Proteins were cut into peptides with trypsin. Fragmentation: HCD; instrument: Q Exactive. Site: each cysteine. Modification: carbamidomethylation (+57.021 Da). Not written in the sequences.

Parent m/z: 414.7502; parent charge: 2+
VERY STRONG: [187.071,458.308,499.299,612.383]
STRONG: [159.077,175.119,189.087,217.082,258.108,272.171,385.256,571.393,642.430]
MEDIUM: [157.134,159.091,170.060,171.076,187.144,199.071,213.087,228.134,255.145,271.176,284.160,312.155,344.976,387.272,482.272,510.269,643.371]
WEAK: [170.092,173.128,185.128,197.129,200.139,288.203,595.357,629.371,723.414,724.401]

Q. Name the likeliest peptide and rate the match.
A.
1) DAAIAVIR - almost certain

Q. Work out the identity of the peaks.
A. 175.119: y1 | 288.203: y2 | 387.272: y3 | 458.308: y4 | 571.393: y5 | 642.430: y6 | 187.071: b2 | 258.108: b3 | 271.176: y2-NH3 | 159.077: a2

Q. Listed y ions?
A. y1, y2, y3, y4, y5 and y6.